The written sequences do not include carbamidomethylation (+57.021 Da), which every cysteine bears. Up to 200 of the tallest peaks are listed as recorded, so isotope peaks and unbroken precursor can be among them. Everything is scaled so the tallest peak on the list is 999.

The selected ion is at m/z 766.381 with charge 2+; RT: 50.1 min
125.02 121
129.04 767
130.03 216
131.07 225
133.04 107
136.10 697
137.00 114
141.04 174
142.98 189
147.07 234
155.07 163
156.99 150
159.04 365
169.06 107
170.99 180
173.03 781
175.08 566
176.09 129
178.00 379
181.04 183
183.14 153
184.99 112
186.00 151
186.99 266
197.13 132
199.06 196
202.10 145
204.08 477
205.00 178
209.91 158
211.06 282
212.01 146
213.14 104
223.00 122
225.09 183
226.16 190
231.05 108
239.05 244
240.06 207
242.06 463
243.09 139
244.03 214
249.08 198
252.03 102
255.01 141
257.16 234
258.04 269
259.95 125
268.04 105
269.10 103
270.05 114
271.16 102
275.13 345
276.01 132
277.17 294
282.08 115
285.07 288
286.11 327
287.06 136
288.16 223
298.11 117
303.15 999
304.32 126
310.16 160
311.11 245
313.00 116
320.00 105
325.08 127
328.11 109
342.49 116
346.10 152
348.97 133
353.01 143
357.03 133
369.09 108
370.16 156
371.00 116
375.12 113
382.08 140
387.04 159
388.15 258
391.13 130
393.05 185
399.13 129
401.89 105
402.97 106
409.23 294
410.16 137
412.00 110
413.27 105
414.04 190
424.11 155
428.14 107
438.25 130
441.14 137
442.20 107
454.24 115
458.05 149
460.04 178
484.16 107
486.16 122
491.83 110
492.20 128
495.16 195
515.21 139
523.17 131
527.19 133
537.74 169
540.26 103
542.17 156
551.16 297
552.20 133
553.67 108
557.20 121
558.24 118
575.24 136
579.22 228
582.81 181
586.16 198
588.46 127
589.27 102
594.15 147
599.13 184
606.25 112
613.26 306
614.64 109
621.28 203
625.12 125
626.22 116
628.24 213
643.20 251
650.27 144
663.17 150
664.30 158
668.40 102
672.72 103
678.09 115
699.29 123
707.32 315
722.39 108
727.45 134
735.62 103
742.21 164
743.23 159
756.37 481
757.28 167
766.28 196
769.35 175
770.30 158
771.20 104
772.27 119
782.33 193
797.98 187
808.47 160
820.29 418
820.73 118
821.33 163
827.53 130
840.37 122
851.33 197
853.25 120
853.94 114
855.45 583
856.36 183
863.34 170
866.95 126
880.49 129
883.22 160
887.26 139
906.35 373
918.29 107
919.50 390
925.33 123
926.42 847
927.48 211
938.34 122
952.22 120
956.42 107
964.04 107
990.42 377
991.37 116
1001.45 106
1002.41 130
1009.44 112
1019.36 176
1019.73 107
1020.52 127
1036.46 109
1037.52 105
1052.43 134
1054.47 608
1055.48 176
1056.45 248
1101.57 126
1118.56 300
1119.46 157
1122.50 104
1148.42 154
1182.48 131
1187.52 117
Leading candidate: (carb)-ELQQAVLQM(ox)EQR, high, 90%
PTMs: carbamylation on the N-terminus and oxidation on M9 | Chemical formula: C62H106N20O23S | Monoisotopic mass: 1530.7460 Da | Stretches of unproven order: M9-E10
Marked peaks: 175.08 y_1+, 303.15 y_2+, 579.22 y_4+, 707.32 y_5+, 820.29 y_6+, 919.50 y_7+, 990.42 y_8+, 1118.56 y_9+, 173.03 b_1+, 286.11 b_2+, 542.17 b_4+, 613.26 b_5+, 991.37 y_8+ 13C, 1119.46 y_9+ 13C

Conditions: Enzyme used for proteolysis: trypsin. The data were collected using HCD fragmentation. The fragment scans are low resolution (about ±0.5 m/z).